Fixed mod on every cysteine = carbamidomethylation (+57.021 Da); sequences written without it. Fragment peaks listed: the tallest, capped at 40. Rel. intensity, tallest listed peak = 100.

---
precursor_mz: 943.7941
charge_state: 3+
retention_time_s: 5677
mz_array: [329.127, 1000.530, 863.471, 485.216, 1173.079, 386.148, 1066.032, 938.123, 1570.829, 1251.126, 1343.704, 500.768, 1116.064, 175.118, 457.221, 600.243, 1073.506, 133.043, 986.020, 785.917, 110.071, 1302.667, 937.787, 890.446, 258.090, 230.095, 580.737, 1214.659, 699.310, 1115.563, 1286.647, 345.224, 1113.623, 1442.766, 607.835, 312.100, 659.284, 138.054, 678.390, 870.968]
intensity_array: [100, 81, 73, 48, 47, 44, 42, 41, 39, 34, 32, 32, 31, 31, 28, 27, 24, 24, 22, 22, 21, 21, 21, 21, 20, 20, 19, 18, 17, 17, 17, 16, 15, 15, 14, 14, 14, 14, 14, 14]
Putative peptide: CPAGVDVCTEAVGAVETIHGQFSVAVR (confidence 99%)
Mods: only the fixed ones; Formula: C120H193N35O40S2; Mass error: +0.7 ppm; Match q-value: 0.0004; From protein: Ly6/PLAUR domain-containing protein 3 (LYPD3, F6T8J7); Location: 57-83; Species: Equus caballus; Observed mass: 2828.360 Da; Residues whose order the peaks leave open: T9-E10, A11-V12, G13-A14, G20-Q21, F22-V24, A25-V26
Explained peaks:
mz,ion
175.118,y1
345.224,y3
678.390,y6
863.471,y8
1000.530,y9
500.768,y9²⁺
1113.623,y10
1214.659,y11
607.835,y11²⁺
1343.704,y12
1442.766,y13
1570.829,y15
785.917,y15²⁺
870.968,y17²⁺
986.020,y19²⁺
1066.032,y20²⁺
1115.563,y21²⁺
1173.079,y22²⁺
1251.126,y24²⁺
1286.647,y25²⁺
890.446,y26³⁺
258.090,b2
329.127,b3
386.148,b4
485.216,b5
600.243,b6
699.310,b7
133.043,a1
230.095,a2
457.221,a5
937.787,precursor-H2O³⁺
938.123,precursor-NH3³⁺
110.071,immonium H
1116.064,y21²⁺ isotope

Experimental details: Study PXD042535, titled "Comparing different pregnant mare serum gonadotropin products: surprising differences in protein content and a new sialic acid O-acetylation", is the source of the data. The biological material was derived from Equus caballus. Sample details: material: pregnant mare serum gonadotropin product; product: company D. Protease used: trypsin. The instrument was Q Exactive.